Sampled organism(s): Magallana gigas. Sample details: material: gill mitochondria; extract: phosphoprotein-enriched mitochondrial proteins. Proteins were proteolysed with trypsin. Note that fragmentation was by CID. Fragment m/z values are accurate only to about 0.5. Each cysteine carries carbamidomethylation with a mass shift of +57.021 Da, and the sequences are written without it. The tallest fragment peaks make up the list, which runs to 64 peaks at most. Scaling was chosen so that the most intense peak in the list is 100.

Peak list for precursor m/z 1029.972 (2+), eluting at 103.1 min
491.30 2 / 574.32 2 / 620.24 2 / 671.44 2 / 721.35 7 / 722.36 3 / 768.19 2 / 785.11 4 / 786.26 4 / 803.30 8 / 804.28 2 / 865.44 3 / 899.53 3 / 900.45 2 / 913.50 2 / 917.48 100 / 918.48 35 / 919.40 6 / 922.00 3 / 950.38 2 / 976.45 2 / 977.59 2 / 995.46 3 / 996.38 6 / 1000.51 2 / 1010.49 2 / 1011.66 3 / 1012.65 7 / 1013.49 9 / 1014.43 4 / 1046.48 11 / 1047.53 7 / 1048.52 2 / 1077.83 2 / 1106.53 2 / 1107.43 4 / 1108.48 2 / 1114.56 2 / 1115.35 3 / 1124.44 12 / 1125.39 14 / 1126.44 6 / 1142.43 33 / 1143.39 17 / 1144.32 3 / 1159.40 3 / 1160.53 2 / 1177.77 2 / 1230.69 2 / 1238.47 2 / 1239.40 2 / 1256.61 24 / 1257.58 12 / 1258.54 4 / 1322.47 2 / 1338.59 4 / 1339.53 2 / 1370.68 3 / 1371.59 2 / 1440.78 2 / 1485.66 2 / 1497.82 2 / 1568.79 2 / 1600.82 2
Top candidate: DTLEDDNPLEPVTEESAGK
Chance of being right: 99%
Intensity explained: 78% | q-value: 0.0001 | Precursor neutral mass: 2057.929 Da | Residues whose order the peaks leave open: D1-T2, E4-D6, P8-L9, P11-V12, E14-K19
Explained peaks: 620.24: y6, 721.35: y7, 722.36: y7 M+1, 803.30: b7, 804.28: b7 M+1, 865.44: y16++, 899.53: y9-H2O, 917.48: y9, 918.48: y9 M+1, 922.00: y17++, 995.46: b9-H2O, 996.38: b9-NH3, 1013.49: b9, 1014.43: b9 M+1, 1046.48: y10, 1047.53: y10 M+1, 1124.44: b10-H2O, 1125.39: b10-NH3, 1126.44: b10-NH3 M+1, 1142.43: b10, 1143.39: b10 M+1, 1256.61: y12, 1257.58: y12 M+1, 1338.59: b12, 1339.53: b12 M+1, 1370.68: y13, 1371.59: y13 M+1